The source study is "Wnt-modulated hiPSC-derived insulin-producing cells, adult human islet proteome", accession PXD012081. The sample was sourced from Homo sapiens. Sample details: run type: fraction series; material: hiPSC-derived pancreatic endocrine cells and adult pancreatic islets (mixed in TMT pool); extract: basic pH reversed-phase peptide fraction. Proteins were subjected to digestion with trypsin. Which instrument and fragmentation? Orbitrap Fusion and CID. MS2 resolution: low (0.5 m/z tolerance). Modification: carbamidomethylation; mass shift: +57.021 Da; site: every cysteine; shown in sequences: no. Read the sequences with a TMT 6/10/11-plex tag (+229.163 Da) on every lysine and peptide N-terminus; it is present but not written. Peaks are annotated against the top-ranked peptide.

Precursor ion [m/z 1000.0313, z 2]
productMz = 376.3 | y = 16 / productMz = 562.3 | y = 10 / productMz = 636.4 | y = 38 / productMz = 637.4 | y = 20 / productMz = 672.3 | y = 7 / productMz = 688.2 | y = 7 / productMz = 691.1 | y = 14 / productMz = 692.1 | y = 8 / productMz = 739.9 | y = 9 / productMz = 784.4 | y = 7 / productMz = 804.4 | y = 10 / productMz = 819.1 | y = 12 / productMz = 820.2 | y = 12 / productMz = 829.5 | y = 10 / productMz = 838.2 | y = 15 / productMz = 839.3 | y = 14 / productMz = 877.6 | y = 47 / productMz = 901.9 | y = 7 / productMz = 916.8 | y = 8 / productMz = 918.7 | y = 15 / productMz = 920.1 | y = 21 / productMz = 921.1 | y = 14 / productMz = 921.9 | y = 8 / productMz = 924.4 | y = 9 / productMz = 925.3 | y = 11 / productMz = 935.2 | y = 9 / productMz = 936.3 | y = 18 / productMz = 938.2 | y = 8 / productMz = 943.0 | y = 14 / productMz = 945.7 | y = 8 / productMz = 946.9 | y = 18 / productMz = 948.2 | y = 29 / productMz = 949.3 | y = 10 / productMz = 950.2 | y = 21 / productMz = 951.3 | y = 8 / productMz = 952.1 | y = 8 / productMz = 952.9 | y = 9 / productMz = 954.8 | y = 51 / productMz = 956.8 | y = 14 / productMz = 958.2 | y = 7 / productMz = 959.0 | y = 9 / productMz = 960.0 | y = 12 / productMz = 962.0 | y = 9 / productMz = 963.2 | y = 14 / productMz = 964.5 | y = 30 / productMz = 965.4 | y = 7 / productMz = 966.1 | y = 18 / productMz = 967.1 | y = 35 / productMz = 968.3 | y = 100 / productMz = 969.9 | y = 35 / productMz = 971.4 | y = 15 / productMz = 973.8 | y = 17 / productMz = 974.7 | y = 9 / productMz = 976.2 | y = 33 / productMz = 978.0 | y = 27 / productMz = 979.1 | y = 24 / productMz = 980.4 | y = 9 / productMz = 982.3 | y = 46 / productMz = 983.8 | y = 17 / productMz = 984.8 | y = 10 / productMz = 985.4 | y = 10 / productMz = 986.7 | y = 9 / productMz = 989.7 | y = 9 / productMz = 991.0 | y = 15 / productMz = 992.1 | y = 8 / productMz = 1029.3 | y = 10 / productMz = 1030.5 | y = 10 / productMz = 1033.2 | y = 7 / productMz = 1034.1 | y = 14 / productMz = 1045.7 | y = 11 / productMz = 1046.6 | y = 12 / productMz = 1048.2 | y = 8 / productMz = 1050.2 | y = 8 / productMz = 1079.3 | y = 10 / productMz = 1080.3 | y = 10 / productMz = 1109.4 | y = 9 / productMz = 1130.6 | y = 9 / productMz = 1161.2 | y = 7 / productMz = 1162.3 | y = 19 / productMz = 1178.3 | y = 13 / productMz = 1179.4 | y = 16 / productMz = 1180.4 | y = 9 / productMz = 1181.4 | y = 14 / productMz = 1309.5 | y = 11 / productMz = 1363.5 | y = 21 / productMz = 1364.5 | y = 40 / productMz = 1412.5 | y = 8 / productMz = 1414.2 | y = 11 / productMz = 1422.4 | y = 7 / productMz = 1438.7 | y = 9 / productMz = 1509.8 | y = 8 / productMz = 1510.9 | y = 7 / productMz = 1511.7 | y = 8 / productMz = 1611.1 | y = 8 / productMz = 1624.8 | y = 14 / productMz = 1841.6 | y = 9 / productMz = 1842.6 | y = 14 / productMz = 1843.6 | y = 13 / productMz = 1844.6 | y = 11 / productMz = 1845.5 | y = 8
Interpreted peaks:
y1 376.3
y3 636.4
y5 838.2
y7 1079.3
b3 562.3
b4 691.1
b5 819.1
b7 1033.2
b8 1161.2
b10 1363.5
precursor-18^2+ 991.0
y3 M+1 637.4
b4 M+1 692.1
Ranking:
1) CTAEQTLQSDFLK, fairly confident, 90%
Modifications: only the fixed ones
Molecular formula: C81[13C]8H145N19[15N]2O28S
Calculated monoisotopic mass: 1998.0498 Da
Bonds covered: 8 of 12
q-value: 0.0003
Source protein: Cyclin-dependent kinase 12 (CDK12, Q9NYV4)
Precursor neutral mass: 1998.048 Da